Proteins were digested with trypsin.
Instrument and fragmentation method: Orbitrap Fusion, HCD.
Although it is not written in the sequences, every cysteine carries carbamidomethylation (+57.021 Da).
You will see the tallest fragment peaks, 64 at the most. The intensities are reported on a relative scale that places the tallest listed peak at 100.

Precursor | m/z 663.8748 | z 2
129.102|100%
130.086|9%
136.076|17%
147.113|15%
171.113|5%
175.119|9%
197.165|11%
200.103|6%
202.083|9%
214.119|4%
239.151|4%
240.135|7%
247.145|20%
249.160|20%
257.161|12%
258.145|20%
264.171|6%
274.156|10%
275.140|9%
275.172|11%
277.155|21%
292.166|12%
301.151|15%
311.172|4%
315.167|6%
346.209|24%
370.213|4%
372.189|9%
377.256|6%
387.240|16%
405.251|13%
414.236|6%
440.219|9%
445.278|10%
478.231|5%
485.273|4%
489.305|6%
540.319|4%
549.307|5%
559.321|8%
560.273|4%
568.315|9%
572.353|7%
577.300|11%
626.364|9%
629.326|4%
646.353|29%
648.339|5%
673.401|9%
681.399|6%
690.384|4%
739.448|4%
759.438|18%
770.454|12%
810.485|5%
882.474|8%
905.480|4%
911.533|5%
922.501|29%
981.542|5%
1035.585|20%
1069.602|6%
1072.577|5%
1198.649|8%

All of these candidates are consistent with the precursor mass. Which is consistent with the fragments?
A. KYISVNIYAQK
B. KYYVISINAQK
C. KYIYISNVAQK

Selected: C, KYIYISNVAQK.

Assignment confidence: confident, 99%
Annotated peaks: 129.102 = y1-H2O; 130.086 = y1-NH3; 136.076 = imm. Y; 147.113 = y1; 171.113 = internal VA; 200.103 = internal AQ; 202.083 = internal SN; 214.119 = internal NV; 249.160 = internal YI-CO; 257.161 = y2-H2O; 258.145 = y2-NH3; 264.171 = a2; 274.156 = b2-H2O; 275.140 = b2-NH3; 275.172 = y2; 277.155 = internal YI; 292.166 = b2; 301.151 = internal SNV; 315.167 = y6-NH3 2+; 346.209 = y3; 372.189 = internal SNVA; 377.256 = a3; 387.240 = b3-H2O; 405.251 = b3; 414.236 = internal ISNV; 440.219 = internal YIY; 445.278 = y4; 478.231 = internal YISN; 540.319 = a4; 559.321 = y5; 568.315 = b4; 629.326 = y6-NH3; 646.353 = y6; 681.399 = b5; 759.438 = y7; 882.474 = b7; 905.480 = y8-NH3; 922.501 = y8; 981.542 = b8; 1035.585 = y9; 1198.649 = y10